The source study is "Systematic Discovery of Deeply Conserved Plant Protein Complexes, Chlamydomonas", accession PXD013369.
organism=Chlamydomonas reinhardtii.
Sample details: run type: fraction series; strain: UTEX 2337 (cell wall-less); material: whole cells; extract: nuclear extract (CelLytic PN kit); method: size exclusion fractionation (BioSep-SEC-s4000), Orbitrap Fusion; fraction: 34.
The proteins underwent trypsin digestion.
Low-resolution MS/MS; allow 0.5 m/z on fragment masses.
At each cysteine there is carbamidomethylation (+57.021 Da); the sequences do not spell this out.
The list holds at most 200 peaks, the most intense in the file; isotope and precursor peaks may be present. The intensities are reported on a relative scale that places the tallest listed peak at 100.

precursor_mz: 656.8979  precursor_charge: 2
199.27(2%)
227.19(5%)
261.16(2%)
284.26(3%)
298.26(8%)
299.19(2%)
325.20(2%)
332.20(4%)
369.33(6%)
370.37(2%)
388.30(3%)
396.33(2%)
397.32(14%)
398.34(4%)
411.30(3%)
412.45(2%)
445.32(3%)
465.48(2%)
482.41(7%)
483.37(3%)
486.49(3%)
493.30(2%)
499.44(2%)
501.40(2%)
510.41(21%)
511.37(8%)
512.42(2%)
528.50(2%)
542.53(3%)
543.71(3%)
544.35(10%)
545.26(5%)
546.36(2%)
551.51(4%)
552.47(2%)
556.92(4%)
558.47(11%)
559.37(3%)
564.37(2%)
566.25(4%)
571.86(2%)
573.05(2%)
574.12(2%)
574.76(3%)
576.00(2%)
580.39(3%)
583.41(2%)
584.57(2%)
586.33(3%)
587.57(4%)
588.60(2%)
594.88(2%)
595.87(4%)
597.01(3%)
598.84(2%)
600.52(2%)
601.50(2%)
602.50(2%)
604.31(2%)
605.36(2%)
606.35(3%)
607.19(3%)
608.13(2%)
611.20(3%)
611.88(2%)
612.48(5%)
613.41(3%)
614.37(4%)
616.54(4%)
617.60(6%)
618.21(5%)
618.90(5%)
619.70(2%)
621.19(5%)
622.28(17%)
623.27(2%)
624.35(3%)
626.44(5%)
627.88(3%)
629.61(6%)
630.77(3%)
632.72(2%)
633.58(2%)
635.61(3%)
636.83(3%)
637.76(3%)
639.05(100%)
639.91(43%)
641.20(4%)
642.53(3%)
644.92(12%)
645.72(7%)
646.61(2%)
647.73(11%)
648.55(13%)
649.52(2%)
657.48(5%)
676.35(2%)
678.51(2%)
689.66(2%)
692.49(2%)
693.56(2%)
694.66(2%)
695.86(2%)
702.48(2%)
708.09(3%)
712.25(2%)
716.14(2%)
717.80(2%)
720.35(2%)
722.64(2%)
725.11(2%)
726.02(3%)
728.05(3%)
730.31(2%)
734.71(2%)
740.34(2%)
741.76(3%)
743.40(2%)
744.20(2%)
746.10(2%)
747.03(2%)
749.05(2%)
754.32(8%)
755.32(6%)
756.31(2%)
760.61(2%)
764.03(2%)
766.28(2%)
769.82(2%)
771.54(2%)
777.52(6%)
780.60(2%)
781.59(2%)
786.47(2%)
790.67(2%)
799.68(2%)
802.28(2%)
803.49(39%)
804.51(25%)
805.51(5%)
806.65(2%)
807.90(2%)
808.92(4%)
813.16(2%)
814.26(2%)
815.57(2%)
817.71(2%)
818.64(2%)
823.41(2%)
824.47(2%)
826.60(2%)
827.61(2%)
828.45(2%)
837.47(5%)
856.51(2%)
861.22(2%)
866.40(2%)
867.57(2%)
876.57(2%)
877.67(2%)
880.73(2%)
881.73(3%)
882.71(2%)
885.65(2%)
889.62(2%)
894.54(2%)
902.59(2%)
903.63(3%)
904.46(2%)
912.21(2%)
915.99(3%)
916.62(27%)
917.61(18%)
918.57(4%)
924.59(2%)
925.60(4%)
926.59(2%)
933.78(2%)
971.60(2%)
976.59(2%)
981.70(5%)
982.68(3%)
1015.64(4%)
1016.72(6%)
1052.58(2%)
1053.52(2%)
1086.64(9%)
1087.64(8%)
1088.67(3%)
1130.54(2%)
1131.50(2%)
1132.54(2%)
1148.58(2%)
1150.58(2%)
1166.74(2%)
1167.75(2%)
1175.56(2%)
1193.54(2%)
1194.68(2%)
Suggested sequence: LLAVLFPNIANK
Confidence: 0.98
Modified residues: none | Molecular formula: C63H105N15O15 | Calculated monoisotopic mass: 1311.7915 Da | Error: -7.8 ppm | Share of listed intensity explained: 27% | Bonds covered: 8 of 11 | Species: Chlamydomonas reinhardtii | Measured neutral mass: 1311.781 Da | Order not fixed by the main ion series: F6-P7, N11-K12
Fragment annotation: 803.49 y7 | 916.62 y8 | 804.51 y7 iso1 | 510.41 b5 | 917.61 y8 iso1 | 397.32 b4 | 647.73 precursor-H2O^2 | 1086.64 y10 | 511.37 b5 iso1 | 1087.64 y10 iso1 | 298.26 b3 | 482.41 a5 | 369.33 a4 | 227.19 b2 | 981.70 b9 | 1015.64 y9 | 332.20 y3 | 398.34 b4 iso1 | 559.37 y5 | 982.68 b9 iso1 | 445.32 y4 | 786.47 y7-NH3 | 261.16 y2